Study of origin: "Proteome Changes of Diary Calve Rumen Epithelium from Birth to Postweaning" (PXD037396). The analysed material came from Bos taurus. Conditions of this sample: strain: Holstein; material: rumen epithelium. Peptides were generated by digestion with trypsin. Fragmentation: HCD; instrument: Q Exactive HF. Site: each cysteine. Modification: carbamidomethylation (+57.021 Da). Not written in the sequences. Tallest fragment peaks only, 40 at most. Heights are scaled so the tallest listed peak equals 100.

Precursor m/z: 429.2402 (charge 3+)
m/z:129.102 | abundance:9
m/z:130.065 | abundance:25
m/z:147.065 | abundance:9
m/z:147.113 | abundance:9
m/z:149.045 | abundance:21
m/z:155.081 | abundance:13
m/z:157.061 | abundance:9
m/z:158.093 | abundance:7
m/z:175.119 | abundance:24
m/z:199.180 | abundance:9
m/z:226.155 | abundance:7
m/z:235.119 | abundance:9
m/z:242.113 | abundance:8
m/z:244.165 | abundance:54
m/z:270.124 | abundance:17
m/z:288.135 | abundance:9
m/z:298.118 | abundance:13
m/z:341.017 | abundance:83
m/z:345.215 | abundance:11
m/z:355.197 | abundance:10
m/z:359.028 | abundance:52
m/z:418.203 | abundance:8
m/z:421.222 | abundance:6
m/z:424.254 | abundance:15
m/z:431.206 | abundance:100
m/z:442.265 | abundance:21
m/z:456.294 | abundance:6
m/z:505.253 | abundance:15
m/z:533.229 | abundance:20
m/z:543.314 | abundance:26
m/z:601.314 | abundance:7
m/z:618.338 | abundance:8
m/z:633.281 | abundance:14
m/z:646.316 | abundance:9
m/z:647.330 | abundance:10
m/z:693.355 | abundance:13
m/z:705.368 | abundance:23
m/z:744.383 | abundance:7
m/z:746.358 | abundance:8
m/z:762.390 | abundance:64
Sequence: LTQVTAETPTPK (0.85)
PTMs: none; Elemental formula: C56H96N14O20; Calculated monoisotopic mass: 1284.6925 Da; Mass error: +4.8 ppm; Cleavages seen: 5 of 11; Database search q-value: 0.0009; From protein: Tetranectin (CLEC3B, Q2KIS7); Location: 16-27; Neutral mass: 1284.699 Da; Specificity: one end was not made by the enzyme; Stretches of unproven order: L1-V4, A6-P9
Fragment annotation:
- y2, 244.165
- b5, 543.314
- b4, 442.265
- b4-H2O, 424.254
- y3, 345.215
- y1-H2O, 129.102
- y1, 147.113
- y2-H2O, 226.155